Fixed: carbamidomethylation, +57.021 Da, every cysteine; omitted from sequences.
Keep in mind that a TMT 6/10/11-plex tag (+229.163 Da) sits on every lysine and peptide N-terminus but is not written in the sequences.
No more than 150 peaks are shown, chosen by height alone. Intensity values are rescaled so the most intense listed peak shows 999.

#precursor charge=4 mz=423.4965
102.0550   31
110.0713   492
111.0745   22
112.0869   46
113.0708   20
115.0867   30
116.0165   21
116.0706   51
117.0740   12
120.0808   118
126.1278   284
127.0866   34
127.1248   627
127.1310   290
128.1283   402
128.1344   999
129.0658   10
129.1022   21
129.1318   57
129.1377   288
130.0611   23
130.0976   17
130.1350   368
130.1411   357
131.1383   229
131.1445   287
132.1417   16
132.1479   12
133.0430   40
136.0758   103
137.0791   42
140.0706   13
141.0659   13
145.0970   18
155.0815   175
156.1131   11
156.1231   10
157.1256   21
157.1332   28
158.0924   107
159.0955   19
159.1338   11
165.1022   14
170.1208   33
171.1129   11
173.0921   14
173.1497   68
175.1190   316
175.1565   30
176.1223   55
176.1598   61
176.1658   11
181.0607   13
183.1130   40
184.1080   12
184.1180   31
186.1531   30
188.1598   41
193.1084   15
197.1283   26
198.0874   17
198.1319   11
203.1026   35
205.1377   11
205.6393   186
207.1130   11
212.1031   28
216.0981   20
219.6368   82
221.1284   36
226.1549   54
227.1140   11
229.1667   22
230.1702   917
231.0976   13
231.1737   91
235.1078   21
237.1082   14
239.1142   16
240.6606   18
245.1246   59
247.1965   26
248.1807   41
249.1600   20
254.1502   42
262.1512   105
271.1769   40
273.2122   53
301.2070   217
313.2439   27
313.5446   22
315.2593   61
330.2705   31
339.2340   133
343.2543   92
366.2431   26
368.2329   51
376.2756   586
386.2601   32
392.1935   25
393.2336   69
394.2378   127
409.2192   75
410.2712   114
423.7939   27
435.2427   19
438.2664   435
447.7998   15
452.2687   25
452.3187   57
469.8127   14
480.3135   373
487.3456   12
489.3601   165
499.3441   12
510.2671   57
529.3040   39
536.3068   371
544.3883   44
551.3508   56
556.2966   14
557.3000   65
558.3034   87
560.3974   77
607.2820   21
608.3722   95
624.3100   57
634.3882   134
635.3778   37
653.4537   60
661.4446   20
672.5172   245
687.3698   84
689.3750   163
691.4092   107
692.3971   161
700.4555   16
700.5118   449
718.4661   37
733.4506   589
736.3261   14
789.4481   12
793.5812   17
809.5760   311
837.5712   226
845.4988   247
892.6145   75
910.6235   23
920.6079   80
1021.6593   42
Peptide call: LKHTENTFSR
Confidence: confident, 99%
Could also be: none
Elemental formula: C69[13C]8H125N19[15N]2O21; Intensity explained: 54%; Bond coverage: 9 of 9
Peak assignments:
175.1190: y1
262.1512: y2
409.2192: y3
510.2671: y4
624.3100: y5
343.2543: b1
700.5118: b2
837.5712: b3
469.8127: b4^2
313.5446: b4^3
158.0924: y1-NH3
245.1246: y2-NH3
392.1935: y3-NH3
607.2820: y5-NH3
736.3261: y6-NH3
920.6079: b4-H2O
315.2593: a1
672.5172: a2
809.5760: a3
102.0550: imm E
110.0713: imm H
112.0869: imm R-NH3
120.0808: imm F
230.1702: cleaved tag
126.1278: reporter ion
127.1248: reporter ion
127.1310: reporter ion
128.1283: reporter ion
128.1344: reporter ion
129.1318: reporter ion
129.1377: reporter ion
130.1350: reporter ion
130.1411: reporter ion
131.1383: reporter ion
131.1445: reporter ion
111.0745: imm H isotope
132.1417: reporter ion isotope
132.1479: reporter ion isotope
159.0955: y1-NH3 isotope
176.1223: y1 isotope
231.1737: cleaved tag isotope

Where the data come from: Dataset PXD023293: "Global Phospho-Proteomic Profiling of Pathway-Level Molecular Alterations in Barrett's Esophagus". The origin of the sample is Homo sapiens. Recorded for this sample: material: esophageal biopsy; multiplexed: Barrett's esophagus, paired adjacent normal and non-Barrett's control biopsies. Proteolytic enzyme: trypsin. Source instrument: Q Exactive HF-X. Multiply charged fragments may be listed at their singly charged m/z, since the data were charge-deconvoluted.